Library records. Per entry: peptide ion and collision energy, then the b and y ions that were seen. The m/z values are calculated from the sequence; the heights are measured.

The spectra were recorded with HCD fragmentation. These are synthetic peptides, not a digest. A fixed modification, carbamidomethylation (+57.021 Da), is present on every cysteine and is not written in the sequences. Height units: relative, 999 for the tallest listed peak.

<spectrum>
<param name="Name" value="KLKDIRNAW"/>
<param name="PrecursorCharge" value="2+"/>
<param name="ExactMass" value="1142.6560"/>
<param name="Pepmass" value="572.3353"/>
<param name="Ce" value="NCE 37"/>
<moz>205.097 242.186 451.746 485.308 508.288 546.278 659.362 774.389 902.484 1015.568</moz>
<height>133 113 110 39 34 58 999 426 693 545</height>
<label>"y1" "b2" "y7²⁺" "b4" "y8²⁺" "y4" "y5" "y6" "y7" "y8"</label>
</spectrum>

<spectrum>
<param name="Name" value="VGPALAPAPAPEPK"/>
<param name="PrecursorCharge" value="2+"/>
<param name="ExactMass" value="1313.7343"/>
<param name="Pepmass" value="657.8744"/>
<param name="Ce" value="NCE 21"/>
<moz>147.113 244.166 254.150 325.187 438.271 470.261 509.308 579.830 608.340 638.351 677.398 709.388 806.441 845.488 877.478 990.562 1061.599 1071.583</moz>
<height>27 52 25 93 308 47 697 414 95 62 35 15 999 24 461 138 22 39</height>
<label>"y1" "y2" "b3" "b4" "b5" "y4" "b6" "y12²⁺" "y13²⁺" "y6" "b8" "y7" "y8" "b10" "y9" "y10" "y11" "b12"</label>
</spectrum>

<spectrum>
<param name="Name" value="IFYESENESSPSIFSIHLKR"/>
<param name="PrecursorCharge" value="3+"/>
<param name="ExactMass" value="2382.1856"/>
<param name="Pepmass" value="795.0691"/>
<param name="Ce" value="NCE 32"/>
<moz>175.119 261.160 424.223 553.357 599.359 686.391 807.934 872.455 900.541 915.971 980.492 1062.024 1197.710 1284.742 1371.774 1500.817</moz>
<height>407 991 222 449 275 218 253 129 472 270 264 233 999 304 377 160</height>
<label>"y1" "b2" "b3" "y4" "y10²⁺" "y12²⁺" "y14²⁺" "y15²⁺" "y7" "y16²⁺" "y17²⁺" "y18²⁺" "y10" "y11" "y12" "y13"</label>
</spectrum>

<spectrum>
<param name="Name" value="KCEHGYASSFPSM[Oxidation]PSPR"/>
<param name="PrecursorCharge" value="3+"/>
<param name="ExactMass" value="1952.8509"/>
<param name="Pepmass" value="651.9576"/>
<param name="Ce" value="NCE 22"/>
<moz>175.119 228.632 272.172 278.121 302.150 306.632 359.204 388.163 394.192 418.175 423.682 456.257 467.198 467.726 510.714 554.758 555.234 584.248 590.277 603.292 612.256 632.774 671.808 676.290 690.324 700.319 749.808 768.849 775.319 787.377 833.370 841.851 846.356 913.385 933.388 934.445 1020.420 1021.477 1108.509 1167.489 1179.546</moz>
<height>7 17 18 6 11 5 6 59 864 6 153 263 121 171 238 23 37 978 17 44 16 97 5 45 107 16 134 10 21 999 5 11 39 33 32 78 67 69 44 212 19</height>
<label>"y1" "y4²⁺" "y2" "b4²⁺" "y5²⁺" "b5²⁺" "y3" "b6²⁺" "y7²⁺" "b3" "b7²⁺" "y4" "b8²⁺" "y8²⁺" "b9²⁺" "y10²⁺" "b4" "b10²⁺" "y11²⁺" "y5" "b5" "b11²⁺" "y12²⁺" "b12²⁺" "y6" "y13²⁺" "b13²⁺" "y14²⁺" "b6" "y7" "y15²⁺" "b15²⁺" "b7" "y16²⁺" "b8" "y8" "b9" "y9" "y10" "b10" "y11"</label>
</spectrum>

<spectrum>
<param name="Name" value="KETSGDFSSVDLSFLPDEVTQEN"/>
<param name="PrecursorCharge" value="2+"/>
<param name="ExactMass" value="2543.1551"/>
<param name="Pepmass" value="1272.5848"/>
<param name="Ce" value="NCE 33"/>
<moz>133.061 258.145 262.103 390.162 491.210 577.254 590.278 618.273 677.312 765.341 834.348 852.373 931.400 939.405 1027.484 1038.474 1044.484 1153.501 1266.585 1353.617 1500.685</moz>
<height>295 88 298 225 509 96 113 293 94 320 105 241 999 207 108 375 237 460 261 119 93</height>
<label>"y1" "b2" "y2" "y3" "y4" "b11²⁺" "y5" "b6" "b13²⁺" "b7" "y7" "b8" "y8" "b9" "b19²⁺" "b10" "y9" "b11" "b12" "b13" "b14"</label>
</spectrum>

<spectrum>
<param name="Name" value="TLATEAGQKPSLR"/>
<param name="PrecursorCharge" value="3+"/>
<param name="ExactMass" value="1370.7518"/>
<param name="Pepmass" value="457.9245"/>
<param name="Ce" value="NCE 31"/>
<moz>175.119 215.139 236.648 286.176 288.203 300.695 364.724 375.235 387.224 393.235 428.754 472.288 493.275 543.799 579.317 600.383 635.859 728.441 785.463 856.500 985.543 1086.590</moz>
<height>70 242 6 28 9 11 4 20 4 51 261 414 172 333 999 136 59 59 210 143 82 7</height>
<label>"y1" "b2" "y4²⁺" "b3" "y2" "y5²⁺" "y6²⁺" "y3" "b4" "y7²⁺" "y8²⁺" "y4" "y9²⁺" "y10²⁺" "y11²⁺" "y5" "y12²⁺" "y6" "y7" "y8" "y9" "y10"</label>
</spectrum>

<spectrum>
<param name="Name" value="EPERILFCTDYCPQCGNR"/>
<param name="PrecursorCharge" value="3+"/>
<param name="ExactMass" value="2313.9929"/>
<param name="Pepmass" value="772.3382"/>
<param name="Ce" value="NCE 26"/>
<moz>175.119 289.162 317.640 346.183 366.166 446.182 506.214 523.260 527.713 631.298 634.273 712.829 731.325 738.414 789.300 792.845 885.483 891.356 980.435 1044.956 1045.514 1054.419 1146.561 1169.446 1261.588 1270.494 1424.651 1430.525 1584.682</moz>
<height>26 11 8 53 293 111 89 9 20 21 46 9 999 67 18 21 58 282 10 13 25 124 15 56 103 70 58 12 52</height>
<label>"y1" "y2" "y5²⁺" "y3" "y6²⁺" "y7²⁺" "y4" "b8²⁺" "y8²⁺" "b10²⁺" "y5" "b11²⁺" "y6" "b6" "y12²⁺" "b12²⁺" "b7" "y7" "y15²⁺" "y16²⁺" "b8" "y8" "b9" "y9" "b10" "y10" "b11" "y11" "b12"</label>
</spectrum>